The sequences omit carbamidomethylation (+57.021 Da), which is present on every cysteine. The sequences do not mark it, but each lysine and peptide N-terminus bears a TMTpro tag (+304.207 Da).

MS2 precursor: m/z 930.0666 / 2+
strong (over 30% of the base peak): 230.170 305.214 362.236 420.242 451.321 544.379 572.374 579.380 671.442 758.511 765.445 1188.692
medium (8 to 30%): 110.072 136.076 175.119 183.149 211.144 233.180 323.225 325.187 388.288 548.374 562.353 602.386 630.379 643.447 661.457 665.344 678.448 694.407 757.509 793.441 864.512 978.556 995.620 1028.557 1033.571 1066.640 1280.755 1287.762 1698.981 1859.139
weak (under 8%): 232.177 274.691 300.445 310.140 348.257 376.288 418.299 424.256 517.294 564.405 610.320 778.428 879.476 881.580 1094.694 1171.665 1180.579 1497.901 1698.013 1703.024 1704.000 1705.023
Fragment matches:
451.321	y1
579.380	y2
694.407	y3
765.445	y4
864.512	y5
978.556	y6
1188.692	y8
1287.762	y9
1497.901	y11
362.236	b1
572.374	b3
671.442	b4
881.580	b6
995.620	b7
1094.694	b8
1280.755	b10
562.353	y2-NH3
1171.665	y8-NH3
544.379	a3
643.447	a4
1859.139	precursor
183.149	int PI-CO
211.144	int PI
325.187	int PLN
424.256	int VPLN
610.320	int PLNVAD
305.214	whole tag
Top candidate: GPIVPLNVADQK - 99%
Modifications: only the fixed ones
Elemental formula: C72[13C]14H145N17[15N]4O23
Theoretical neutral mass: 1858.1173 Da
Precursor error: +0.7 ppm
Share of listed intensity explained: 57%
From protein: Solute carrier family 12 member 2 (SLC12A2, P55011)
Species: Homo sapiens
Observed mass: 1858.119 Da
Order not fixed by the main ion series: P2-I3, P5-L6

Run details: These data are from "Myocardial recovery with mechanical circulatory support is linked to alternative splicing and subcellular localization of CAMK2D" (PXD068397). The analysed material came from Homo sapiens. The protease here was trypsin. The spectra were recorded on Q Exactive HF-X. Fragments with a clear isotope pattern were recalculated as singly charged ions.